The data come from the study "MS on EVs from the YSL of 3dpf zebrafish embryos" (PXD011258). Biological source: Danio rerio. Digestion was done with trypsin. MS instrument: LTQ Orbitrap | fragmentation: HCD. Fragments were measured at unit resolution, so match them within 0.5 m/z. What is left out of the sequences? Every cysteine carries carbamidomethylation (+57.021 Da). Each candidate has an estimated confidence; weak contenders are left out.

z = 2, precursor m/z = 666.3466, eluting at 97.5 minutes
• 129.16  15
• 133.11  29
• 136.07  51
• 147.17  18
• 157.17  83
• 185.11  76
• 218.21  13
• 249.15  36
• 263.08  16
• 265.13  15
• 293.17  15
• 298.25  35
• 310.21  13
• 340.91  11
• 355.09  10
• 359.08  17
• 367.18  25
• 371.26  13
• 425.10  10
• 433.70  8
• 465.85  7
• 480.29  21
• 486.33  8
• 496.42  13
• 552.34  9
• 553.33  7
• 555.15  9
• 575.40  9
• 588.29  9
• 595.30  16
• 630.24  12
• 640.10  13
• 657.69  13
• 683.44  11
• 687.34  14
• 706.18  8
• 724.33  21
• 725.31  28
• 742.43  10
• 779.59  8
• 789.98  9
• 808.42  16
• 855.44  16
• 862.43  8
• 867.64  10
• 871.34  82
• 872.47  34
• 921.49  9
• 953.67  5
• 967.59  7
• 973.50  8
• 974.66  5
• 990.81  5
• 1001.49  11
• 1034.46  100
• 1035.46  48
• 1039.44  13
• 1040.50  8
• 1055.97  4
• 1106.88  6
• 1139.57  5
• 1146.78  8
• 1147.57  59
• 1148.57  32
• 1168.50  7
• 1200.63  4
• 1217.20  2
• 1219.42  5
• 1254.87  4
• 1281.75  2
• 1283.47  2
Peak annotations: 129.16 y1-H2O, 136.07 imm(Y), 147.17 y1, 157.17 a2, 185.11 b2, 293.17 y2-NH3, 298.25 b3 or y5++, 310.21 y2, 367.18 y3, 480.29 y4, 595.30 y5, 724.33 y6, 871.34 y7, 872.47 y7 isotope, 1034.46 y8, 1035.46 y8 isotope, 1147.57 y9, 1148.57 y9 isotope, 1168.50 b10-NH3
Putative peptide: AIIYFEDLGYK (0.99)
PTMs: none | Calculated monoisotopic mass: 1330.6809 Da | Mass error: -1.7 ppm | Matched intensity: 58% | Bonds covered: 9 of 10 | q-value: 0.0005 | Protein match: Broad substrate specificity ATP-binding cassette transporter ABCG2c isoform X1 (abcg2c, A0A8M2B3F2) | Species: Danio rerio | Measured neutral mass: 1330.679 Da | Residues the ladder does not order: A1-I2